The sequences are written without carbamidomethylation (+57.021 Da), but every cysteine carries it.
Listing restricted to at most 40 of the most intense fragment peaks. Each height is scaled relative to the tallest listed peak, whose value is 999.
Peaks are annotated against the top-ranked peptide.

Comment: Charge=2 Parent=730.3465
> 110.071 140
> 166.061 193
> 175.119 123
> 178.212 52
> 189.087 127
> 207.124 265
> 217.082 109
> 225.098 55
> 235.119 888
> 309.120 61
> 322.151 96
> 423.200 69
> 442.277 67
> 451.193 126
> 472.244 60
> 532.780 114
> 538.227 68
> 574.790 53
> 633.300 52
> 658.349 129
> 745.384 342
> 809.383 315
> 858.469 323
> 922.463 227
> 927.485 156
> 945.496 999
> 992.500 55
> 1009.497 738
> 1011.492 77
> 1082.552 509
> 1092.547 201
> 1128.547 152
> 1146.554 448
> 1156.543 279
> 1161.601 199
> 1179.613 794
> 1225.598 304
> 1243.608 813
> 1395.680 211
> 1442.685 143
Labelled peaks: 175.119 y1 +R, 322.151 y2 +M(+15.99), 809.383 y7, 922.463 y8 +L, 1009.497 y9 +S, 1146.554 y10 +H, 1243.608 y11 +P, 217.082 b2 +SE, 451.193 b4 +PH, 538.227 b5 +S, 442.277 y4-CH4SO, 658.349 y6-CH4SO, 745.384 y7-CH4SO, 858.469 y8-CH4SO, 945.496 y9-CH4SO, 1082.552 y10-CH4SO, 1128.547 y10-H2O, 1179.613 y11-CH4SO, 1225.598 y11-H2O, 633.300 b6-H2O, 189.087 a2, 423.200 a4, 110.071 Imm-H
Leading candidate: SEPHSLSSEALM(+15.99)R, probability 0.99
Modified residues: oxidation on M12
Calculated mass: 1458.6773 Da
Backbone bonds with an ion: 7 of 12
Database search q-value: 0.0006
Precursor neutral mass: 1458.678 Da
Residues whose order the peaks leave open: S1-E2, S7-L11

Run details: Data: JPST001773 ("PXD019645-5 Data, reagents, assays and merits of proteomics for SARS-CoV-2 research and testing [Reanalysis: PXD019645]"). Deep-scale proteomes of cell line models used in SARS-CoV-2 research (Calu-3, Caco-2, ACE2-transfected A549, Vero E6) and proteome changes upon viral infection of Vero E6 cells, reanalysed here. Protease for the digest: trypsin. Spectrometer: Orbitrap Fusion Lumos.